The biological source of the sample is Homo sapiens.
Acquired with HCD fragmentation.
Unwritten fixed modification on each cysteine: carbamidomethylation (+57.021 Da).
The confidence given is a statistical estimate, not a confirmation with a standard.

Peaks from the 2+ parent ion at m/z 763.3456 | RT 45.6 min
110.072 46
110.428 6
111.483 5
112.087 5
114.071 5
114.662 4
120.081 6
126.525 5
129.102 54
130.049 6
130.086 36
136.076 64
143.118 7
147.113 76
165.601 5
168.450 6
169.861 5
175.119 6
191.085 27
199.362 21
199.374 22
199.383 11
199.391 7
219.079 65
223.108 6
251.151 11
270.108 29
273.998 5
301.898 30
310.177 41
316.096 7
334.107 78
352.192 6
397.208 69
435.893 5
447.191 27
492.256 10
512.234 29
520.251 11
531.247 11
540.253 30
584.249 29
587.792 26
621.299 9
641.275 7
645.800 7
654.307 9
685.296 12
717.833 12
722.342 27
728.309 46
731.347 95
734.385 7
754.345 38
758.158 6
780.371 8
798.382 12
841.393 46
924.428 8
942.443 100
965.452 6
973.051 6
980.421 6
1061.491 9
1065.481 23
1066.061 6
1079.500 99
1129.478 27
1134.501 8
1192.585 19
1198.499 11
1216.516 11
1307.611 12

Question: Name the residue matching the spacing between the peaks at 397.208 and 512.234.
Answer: The residue matching the gap of 115.026 is aspartate (D), residue mass 115.027.

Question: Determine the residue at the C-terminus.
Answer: K, lysine.

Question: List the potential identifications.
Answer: M[+15.9949]ADLHTLSEDSYK
Conf.: 99%

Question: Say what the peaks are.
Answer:
H immonium	110.072
y1-H2O	129.102
y1-NH3	130.086
Y immonium	136.076
y1	147.113
a2	191.085
b2	219.079
int. LH	251.151
b3-CH4SO	270.108
y2	310.177
b3-H2O	316.096
b3	334.107
y3	397.208
b4	447.191
y4	512.234
b5-CH4SO	520.251
y9-H2O 2+	531.247
y9 2+	540.253
b5	584.249
y10-H2O 2+	587.792
b6-CH4SO	621.299
y5	641.275
y11-NH3 2+	645.800
y11 2+	654.307
b6	685.296
y6	728.309
precursor-CH4SO 2+	731.347
b7-CH4SO	734.385
precursor-H2O 2+	754.345
b7-H2O	780.371
b7	798.382
y7	841.393
y8-H2O	924.428
y8	942.443
y9-H2O	1061.491
b10-CH4SO	1065.481
y9	1079.500
b10	1129.478
y10	1192.585
b11-H2O	1198.499
b11	1216.516
y11	1307.611

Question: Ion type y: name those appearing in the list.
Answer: y1, y2, y3, y4, y5, y6, y7, y8, y9, y10 and y11.

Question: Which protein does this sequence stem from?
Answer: 14-3-3 protein sigma (SFN, P31947), residues 202 to 214.

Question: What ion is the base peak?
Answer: You are looking at y8 at m/z 942.443, which corresponds to the last 8 residues (TLSEDSYK), charge 1+.

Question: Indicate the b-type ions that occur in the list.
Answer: b2, b3, b4, b5, b6, b7, b10 and b11.